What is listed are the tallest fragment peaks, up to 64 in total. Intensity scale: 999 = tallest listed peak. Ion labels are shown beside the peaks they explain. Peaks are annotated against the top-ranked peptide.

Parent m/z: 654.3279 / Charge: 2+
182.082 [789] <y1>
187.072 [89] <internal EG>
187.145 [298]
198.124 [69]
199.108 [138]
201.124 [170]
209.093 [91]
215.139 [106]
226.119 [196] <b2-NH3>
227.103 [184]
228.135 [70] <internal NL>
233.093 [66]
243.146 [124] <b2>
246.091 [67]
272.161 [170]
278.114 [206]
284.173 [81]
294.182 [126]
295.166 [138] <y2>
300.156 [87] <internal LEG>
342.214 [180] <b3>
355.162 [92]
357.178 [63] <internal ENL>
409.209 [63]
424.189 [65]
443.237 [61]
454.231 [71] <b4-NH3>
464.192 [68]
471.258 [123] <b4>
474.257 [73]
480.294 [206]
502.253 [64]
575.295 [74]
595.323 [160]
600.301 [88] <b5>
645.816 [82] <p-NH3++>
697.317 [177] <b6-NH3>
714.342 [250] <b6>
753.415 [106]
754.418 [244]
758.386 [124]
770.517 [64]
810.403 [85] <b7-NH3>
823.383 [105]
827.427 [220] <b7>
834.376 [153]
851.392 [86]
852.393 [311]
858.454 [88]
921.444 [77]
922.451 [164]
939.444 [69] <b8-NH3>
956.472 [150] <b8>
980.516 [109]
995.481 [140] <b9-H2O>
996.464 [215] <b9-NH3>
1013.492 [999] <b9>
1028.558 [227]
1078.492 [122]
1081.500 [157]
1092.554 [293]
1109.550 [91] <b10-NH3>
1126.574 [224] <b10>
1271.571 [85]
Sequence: NKVEENLEGLY, probability 0.99
Calculated mass: 1306.6405 Da | Mass error: +0.6 ppm | Explained intensity: 47% | Bonds covered: 9 of 10 | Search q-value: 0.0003 | Taxon: Saccharomyces cerevisiae | Peptide ends: one end was not made by the enzyme

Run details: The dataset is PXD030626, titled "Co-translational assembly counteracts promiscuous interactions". The sample comes from Saccharomyces cerevisiae. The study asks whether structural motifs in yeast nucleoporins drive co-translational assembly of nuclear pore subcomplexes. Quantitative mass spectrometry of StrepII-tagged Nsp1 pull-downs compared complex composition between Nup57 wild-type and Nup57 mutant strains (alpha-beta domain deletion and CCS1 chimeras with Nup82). Conditions of this sample: material: affinity pull-down eluate. Cleavage enzyme: trypsin. Spectra were acquired on Orbitrap Fusion Lumos. These are deconvoluted peaks, so an ion of higher charge, the precursor included, can appear at its 1+ m/z.